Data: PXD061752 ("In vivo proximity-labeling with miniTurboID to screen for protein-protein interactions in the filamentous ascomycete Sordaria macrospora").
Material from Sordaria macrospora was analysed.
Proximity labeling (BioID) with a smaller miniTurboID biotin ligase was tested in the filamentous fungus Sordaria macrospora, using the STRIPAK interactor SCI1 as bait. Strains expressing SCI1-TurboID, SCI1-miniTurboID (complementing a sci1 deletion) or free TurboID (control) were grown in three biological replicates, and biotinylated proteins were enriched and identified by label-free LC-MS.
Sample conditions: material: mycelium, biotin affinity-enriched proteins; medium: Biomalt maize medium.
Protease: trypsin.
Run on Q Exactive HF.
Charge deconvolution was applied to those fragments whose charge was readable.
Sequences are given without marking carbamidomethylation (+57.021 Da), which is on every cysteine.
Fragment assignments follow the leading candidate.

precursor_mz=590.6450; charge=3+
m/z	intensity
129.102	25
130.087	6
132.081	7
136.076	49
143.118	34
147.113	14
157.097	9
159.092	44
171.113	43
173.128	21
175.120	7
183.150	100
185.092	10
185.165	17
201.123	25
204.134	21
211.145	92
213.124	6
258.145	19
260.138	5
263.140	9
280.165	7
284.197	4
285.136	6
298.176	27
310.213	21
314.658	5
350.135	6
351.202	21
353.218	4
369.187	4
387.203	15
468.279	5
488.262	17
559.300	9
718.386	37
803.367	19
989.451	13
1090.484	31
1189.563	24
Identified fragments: 129.102 = y1-18, 130.087 = y1-17, 143.118 = a2, 147.113 = y1, 159.092 = imm. W, 171.113 = b2, 204.134 = y2, 258.145 = int(GLS), 280.165 = int(LSP-18), 284.197 = b3, 298.176 = int(LSP), 310.213 = int(PIV), 351.202 = y3, 353.218 = b4-18, 387.203 = int(VTW), 468.279 = b5, 488.262 = y4, 559.300 = y5, 803.367 = y7, 989.451 = y8, 1090.484 = y9, 1189.563 = y10
Best match: IGLSPIVTWDEAHFGK 99%
Theoretical neutral mass: 1768.9148 Da; Explained intensity: 50%; Bonds covered: 12 of 15; Neutral mass: 1768.913 Da; Residues whose order the peaks leave open: I1-G2, S4-P5, D10-E11